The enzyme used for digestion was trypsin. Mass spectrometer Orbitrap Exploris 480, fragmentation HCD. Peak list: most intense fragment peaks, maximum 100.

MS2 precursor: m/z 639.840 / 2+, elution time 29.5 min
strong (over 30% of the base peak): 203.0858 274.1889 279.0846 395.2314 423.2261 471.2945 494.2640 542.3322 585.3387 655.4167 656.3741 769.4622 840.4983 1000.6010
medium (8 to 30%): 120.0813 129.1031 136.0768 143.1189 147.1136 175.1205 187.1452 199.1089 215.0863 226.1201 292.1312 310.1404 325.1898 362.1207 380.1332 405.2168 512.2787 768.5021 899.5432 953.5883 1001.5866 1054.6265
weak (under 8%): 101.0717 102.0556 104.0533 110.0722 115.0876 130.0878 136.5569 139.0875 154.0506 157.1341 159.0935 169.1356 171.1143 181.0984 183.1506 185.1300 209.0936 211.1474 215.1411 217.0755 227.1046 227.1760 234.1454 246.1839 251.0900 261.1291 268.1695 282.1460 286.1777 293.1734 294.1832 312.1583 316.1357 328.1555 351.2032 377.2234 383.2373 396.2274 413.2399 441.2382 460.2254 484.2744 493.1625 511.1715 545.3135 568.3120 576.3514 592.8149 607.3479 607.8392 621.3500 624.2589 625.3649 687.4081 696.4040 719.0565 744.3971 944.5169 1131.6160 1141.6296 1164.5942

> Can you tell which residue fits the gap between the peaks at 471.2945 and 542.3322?
The distance between the peaks is 71.0377, which fits the residue mass of alanine (A), 71.0371.

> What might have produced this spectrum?
M(ox)MTMLLAPQVK (confidence 0.85); or MM(ox)TMLLAPQVK (confidence 0.15)
Positional isomers that this scan does not fully resolve.

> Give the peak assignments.
101.0717	immonium Q
104.0533	immonium M
129.1031	y1-18
130.0878	y1-17
147.1136	y1
215.0863	b2-64
246.1839	y2
251.0900	a2
279.0846	b2
316.1357	b3-64
325.1898	int. PQV
362.1207	b3-18
380.1332	b3
396.2274	int. APQV
471.2945	y4
493.1625	b4-18
511.1715	b4
542.3322	y5
607.8392	precursor-64^2
624.2589	b5
655.4167	y6
768.5021	y7
899.5432	y8

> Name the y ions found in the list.
y1, y2, y4, y5, y6, y7 and y8.

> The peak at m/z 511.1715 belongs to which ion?
m/z 511.1715 corresponds to b4, i.e. the first 4 residues (MMTM), charge 1+.

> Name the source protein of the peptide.
Translation initiation factor IF-3 (infC, A0A4P6HPB4, Solidesulfovibrio carbinolicus), residues 169 to 179.